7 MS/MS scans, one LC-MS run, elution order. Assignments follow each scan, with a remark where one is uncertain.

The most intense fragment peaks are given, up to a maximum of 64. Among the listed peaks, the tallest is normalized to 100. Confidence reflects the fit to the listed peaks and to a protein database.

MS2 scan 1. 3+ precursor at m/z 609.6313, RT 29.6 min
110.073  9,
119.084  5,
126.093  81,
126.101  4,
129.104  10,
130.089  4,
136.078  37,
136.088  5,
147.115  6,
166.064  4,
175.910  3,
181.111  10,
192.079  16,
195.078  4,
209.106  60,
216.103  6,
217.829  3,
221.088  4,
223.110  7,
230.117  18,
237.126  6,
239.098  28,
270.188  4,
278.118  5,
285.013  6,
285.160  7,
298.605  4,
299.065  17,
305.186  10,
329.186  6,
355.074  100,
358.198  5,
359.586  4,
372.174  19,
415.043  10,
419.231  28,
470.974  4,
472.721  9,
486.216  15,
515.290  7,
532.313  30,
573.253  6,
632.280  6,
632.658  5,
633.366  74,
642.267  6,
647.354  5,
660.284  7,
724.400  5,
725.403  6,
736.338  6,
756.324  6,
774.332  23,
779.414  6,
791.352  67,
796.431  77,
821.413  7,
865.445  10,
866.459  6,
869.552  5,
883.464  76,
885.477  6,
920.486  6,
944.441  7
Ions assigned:
126.093: imm K(ac)-NH3
796.431: y7
883.464: y8
633.366: y6
209.106: b2
136.078: imm Y
532.313: y5
419.231: y4
774.332: b7
372.174: b3
486.216: b4
129.104: y1-H2O
305.186: y3
181.111: a2
110.073: imm H
472.721: b8^2
515.290: y5-NH3
660.284: b6
285.160: internal NK[Acetyl]
944.441: b8
147.115: y1
573.253: b5
329.186: internal TLN
642.267: b6-H2O
756.324: b7-H2O
278.118: internal YN
130.089: y1-NH3
Proposed peptides: {"AHYNSSNK[Acetyl]SYTLNGTK": "99%"}
Theoretical neutral mass: 1825.8595 Da

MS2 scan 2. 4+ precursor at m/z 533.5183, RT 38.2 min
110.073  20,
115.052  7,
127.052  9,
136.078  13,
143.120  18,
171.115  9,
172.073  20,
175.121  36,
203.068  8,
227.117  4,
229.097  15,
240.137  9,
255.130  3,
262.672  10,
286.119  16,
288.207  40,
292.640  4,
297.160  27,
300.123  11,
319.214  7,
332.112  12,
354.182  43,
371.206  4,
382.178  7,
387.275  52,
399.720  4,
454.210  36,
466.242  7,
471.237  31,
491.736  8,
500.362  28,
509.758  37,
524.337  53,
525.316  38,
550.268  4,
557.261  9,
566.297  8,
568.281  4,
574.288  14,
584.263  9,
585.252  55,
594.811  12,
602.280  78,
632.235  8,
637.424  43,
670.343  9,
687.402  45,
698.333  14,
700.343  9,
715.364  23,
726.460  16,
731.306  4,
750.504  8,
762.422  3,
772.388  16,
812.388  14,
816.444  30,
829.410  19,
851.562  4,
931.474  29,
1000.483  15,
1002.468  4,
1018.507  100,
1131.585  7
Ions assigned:
1018.507: y8
602.280: b5
585.252: b5-NH3
524.337: y4
387.275: y3
687.402: y5
288.207: y2
509.758: y8^2
175.121: y1
454.210: b4-NH3
471.237: b4
816.444: y6
931.474: y7
715.364: b6
110.073: imm H
172.073: internal GN
829.410: b8
143.120: internal LG-CO
772.388: b7
286.119: internal GGNG
1000.483: b10
229.097: internal GGN
698.333: b6-NH3
574.288: a5
812.388: b8-NH3
136.078: imm Y
332.112: internal SDE
594.811: y10^2
262.672: y4^2
584.263: b5-H2O
171.115: internal LG
700.343: y13-NH3^2
566.297: y9^2
203.068: internal SD
491.736: b10-H2O^2
1131.585: y9
115.052: internal GG
466.242: y7^2
227.117: b4-H2O^2
399.720: y6-H2O^2
292.640: b5-H2O^2
Proposed peptides: {"QARDMLGGNGISDEYHVIR": "99%"}
Theoretical neutral mass: 2130.0276 Da

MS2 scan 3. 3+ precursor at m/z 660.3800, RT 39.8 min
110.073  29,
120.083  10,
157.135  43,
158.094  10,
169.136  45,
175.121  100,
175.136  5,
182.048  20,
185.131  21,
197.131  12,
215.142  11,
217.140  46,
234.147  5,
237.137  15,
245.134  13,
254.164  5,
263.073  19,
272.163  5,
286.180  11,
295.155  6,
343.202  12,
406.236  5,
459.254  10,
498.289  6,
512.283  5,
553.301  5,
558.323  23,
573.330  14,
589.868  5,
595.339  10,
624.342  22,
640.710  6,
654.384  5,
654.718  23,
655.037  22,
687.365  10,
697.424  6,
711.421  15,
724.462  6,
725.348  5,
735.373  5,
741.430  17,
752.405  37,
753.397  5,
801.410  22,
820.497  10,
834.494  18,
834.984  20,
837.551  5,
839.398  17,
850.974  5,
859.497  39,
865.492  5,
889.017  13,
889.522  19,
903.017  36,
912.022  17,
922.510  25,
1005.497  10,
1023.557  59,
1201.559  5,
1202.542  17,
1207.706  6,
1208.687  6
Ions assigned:
175.121: y1
217.140: a2
859.497: y14-NH3^2
903.017: b15^2
110.073: imm H
558.323: y4
654.718: p-NH3^3
801.410: y6
834.494: b14^2
741.430: y12^2
711.421: b12^2
245.134: b2
158.094: y1-NH3
120.083: imm F
459.254: y3
687.365: y5
498.289: b4
295.155: y2-NH3
724.462: b6
589.868: b10^2
837.551: b7
654.384: p-H2O^3
Proposed peptides: {"LMPRILLANRNEVFHR": "99%"}
Theoretical neutral mass: 1978.1047 Da

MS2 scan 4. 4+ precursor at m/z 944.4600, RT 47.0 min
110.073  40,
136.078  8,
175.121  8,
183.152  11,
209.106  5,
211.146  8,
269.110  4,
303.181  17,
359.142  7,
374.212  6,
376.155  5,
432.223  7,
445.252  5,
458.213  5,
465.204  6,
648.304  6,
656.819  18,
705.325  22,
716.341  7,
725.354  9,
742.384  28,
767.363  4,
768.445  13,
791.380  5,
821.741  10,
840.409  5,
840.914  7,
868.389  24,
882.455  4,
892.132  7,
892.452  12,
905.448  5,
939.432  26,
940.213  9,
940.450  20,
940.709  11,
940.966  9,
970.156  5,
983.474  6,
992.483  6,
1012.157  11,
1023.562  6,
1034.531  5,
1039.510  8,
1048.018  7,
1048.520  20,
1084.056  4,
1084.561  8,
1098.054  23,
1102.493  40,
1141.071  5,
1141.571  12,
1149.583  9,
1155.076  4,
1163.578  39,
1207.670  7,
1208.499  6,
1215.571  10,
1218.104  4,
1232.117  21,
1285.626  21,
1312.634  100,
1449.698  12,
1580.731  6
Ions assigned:
1312.634: y11
110.073: imm H
1102.493: y9
1163.578: b21^2
742.384: b6
939.432: y8
868.389: y7
1098.054: b20^2
705.325: y6
1285.626: y23^2
1232.117: b22^2
1048.520: b19^2
656.819: y11^2
303.181: y2
1449.698: y12
1141.571: y20^2+i
183.152: internal PI-CO
1215.571: y10
821.741: b22^3
725.354: y12^2
940.213: p-NH3^4
175.121: y1
211.146: internal PI
1039.510: b19-H2O^2
136.078: imm Y
1048.018: y18^2
432.223: y3
840.914: b15^2
716.341: y12-H2O^2
1580.731: y13
374.212: internal PIY
648.304: y5
983.474: b18-NH3^2
840.409: y14^2
1141.071: y20^2
445.252: internal PIYA
791.380: b14^2
269.110: internal MH
1155.076: b21-NH3^2
Proposed peptides: {"ELERVDSGYRSAMSVQSSLVMHPIYAYGSEEQR": "99%"}
Theoretical neutral mass: 3773.7778 Da

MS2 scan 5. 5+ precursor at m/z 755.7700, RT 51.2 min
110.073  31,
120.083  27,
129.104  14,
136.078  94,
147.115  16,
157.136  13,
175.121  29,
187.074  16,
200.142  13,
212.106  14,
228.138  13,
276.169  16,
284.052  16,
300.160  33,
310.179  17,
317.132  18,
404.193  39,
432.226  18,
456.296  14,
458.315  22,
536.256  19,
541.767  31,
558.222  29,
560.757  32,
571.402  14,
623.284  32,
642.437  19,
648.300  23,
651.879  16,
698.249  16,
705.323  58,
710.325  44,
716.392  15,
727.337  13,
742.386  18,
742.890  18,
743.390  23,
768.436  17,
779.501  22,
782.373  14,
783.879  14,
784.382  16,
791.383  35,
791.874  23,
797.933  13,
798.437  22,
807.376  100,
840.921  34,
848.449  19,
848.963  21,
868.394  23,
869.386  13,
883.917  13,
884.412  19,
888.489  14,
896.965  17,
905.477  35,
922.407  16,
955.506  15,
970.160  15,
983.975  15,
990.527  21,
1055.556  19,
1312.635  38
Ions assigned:
136.078: imm Y
705.323: y6
1312.635: y11
791.383: b14^2
840.921: b15^2
110.073: imm H
175.121: y1
648.300: y5
868.394: y7
742.386: b6
432.226: y3
896.965: y15^2
922.407: y8-NH3
983.975: y17^2
782.373: b14-H2O^2
Proposed peptides: {"ELERVDSGYRSAMSVQSSLVMHPIYAYGSEEQR": "90%"}
Theoretical neutral mass: 3773.7778 Da

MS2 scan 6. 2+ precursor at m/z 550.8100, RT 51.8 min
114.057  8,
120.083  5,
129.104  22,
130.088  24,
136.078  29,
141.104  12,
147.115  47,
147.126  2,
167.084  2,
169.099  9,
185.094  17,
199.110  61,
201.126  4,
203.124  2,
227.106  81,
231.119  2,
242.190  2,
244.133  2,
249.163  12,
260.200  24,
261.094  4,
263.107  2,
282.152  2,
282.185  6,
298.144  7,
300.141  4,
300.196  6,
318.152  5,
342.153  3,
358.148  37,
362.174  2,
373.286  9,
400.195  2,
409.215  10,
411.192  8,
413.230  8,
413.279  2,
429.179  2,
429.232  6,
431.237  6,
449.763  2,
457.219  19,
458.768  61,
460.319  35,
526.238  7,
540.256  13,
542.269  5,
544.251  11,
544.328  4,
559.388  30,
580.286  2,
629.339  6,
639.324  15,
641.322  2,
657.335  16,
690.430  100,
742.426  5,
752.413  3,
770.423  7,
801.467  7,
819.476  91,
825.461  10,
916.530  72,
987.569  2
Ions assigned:
690.430: y6
819.476: y7
227.106: internal PE
916.530: y8
199.110: internal PE-CO
458.768: y8^2
147.115: y1
358.148: internal PEM
460.319: y4
559.388: y5
260.200: y2
130.088: y1-NH3
129.104: y1-H2O
457.219: internal PEMV
185.094: b2
657.335: internal PEMVSL
141.104: internal AP-CO
544.251: internal PEMVS
169.099: internal AP
373.286: y3
411.192: b4
114.057: b1
298.144: internal APE
801.467: y7-H2O
282.185: internal VSL-H2O
300.196: internal VSL
431.237: internal MVSL
318.152: internal MVS
261.094: internal EM
201.126: internal SL
300.141: internal MVS-H2O
242.190: y2-H2O
167.084: b2-H2O
231.119: internal MV
987.569: y9
449.763: y8-H2O^2
203.124: internal MV-CO
413.279: internal VSLL
Proposed peptides: {"[Acetyl]-AAPEMVSLLK": "99%"}
Theoretical neutral mass: 1099.5947 Da

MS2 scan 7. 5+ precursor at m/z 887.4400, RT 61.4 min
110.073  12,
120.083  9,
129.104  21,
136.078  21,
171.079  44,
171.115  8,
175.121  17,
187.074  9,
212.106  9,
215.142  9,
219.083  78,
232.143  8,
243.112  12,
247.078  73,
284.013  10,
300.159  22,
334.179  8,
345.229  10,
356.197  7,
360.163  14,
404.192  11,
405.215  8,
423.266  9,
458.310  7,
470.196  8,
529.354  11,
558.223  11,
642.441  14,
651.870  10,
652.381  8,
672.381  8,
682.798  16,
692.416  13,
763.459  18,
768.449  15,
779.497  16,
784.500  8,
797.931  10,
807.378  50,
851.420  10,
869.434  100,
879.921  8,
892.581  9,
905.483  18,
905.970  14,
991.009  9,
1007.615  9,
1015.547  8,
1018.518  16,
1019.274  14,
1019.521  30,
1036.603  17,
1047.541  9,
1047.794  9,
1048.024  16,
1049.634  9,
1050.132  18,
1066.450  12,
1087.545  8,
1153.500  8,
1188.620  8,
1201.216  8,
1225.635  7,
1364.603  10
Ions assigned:
219.083: a2
247.078: b2
300.159: internal EAV
136.078: imm Y
905.483: y16^2
175.121: y1
779.497: y7
642.441: y6
360.163: b3
110.073: imm H
345.229: y3
797.931: y14^2
651.870: y12^2
892.581: y8
1007.615: y9
879.921: b16^2
232.143: y2
1225.635: y32^3
458.310: y4
Proposed peptides: {"DMLGGN[Deamidated]GISDEYHVIRHAMNLEAVNTYEGTHDIHALILGR": "65%", "DMLGGNGISDEYHVIRHAMNLEAVN[Deamidated]TYEGTHDIHALILGR": "20%"}
Positional isomers that this scan does not fully resolve.

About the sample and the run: Sample source (organism): Homo sapiens. Digestion was done with trypsin. Frag. method: HCD.